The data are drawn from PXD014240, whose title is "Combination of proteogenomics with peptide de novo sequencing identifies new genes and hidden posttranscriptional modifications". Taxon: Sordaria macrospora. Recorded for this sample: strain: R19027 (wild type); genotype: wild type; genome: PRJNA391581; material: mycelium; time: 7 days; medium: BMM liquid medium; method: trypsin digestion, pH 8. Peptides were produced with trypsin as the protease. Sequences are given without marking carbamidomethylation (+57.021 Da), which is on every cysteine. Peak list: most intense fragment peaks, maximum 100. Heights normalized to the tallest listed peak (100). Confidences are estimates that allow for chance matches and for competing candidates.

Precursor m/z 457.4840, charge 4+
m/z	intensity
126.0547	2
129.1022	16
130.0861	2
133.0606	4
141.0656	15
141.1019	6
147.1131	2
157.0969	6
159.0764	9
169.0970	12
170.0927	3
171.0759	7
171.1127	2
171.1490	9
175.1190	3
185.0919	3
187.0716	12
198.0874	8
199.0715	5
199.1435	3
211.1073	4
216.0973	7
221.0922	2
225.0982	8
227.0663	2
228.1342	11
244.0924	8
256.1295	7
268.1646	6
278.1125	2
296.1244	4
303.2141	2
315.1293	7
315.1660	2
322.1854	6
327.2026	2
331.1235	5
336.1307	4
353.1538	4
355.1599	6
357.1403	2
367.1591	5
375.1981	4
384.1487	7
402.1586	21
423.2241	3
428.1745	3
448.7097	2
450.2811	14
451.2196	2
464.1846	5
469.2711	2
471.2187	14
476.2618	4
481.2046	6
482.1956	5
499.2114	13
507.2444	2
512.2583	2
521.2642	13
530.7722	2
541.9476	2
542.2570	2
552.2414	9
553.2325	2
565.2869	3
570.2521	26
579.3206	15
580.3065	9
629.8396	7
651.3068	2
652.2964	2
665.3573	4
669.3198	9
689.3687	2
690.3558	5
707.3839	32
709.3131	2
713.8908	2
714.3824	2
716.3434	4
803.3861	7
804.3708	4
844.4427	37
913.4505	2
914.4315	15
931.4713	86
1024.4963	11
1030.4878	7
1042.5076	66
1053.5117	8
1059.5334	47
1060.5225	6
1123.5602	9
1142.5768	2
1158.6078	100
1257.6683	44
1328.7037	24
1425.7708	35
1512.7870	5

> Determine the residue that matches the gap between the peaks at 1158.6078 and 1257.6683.
A gap of 99.0605 fits valine (V), residue mass 99.0684.

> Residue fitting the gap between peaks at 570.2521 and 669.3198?
The distance between the peaks is 99.0677, which fits the residue mass of valine (V), 99.0684.

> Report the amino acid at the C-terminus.
It is lysine (K).

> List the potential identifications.
1) ADQSPAVVQSHQEFRK (prob. 0.99)

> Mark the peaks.
129.1022 -> y1-H2O+; 130.0861 -> y1-NH3+; 141.1019 -> internal PA-CO; 147.1131 -> y1+; 157.0969 -> internal SP-CO; 159.0764 -> a2+; 169.0970 -> internal PA; 171.1127 -> internal AV; 171.1490 -> internal VV-CO; 185.0919 -> internal SP; 187.0716 -> b2+; 198.0874 -> internal QS-H2O; 199.1435 -> internal VV; 216.0973 -> internal QS; 225.0982 -> internal SH; 228.1342 -> internal VQ; 244.0924 -> internal DQ; 256.1295 -> internal SPA; 268.1646 -> internal PAV; 303.2141 -> y2+; 315.1293 -> b3+; 315.1660 -> internal VQS; 327.2026 -> internal VVQ; 331.1235 -> internal DQS; 353.1538 -> internal QSH; 384.1487 -> b4-H2O+; 402.1586 -> b4+; 428.1745 -> internal DQSP; 450.2811 -> y3+; 471.2187 -> a5+; 481.2046 -> b5-H2O+; 482.1956 -> internal SHQE; 499.2114 -> b5+; 521.2642 -> y8-H2O++; 542.2570 -> a6+; 552.2414 -> b6-H2O+; 553.2325 -> b6-NH3+; 570.2521 -> b6+; 579.3206 -> y4+; 651.3068 -> b7-H2O+; 652.2964 -> b7-NH3+; 669.3198 -> b7+; 689.3687 -> y5-H2O+; 690.3558 -> y5-NH3+; 707.3839 -> y5+; 844.4427 -> y6+; 931.4713 -> y7+; 1042.5076 -> y8-NH3+; 1059.5334 -> y8+; 1158.6078 -> y9+; 1257.6683 -> y10+; 1328.7037 -> y11+; 1425.7708 -> y12+; 1512.7870 -> y13+

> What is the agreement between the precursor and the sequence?
That is an error of -0.1 ppm, since the calculated m/z is 457.4841.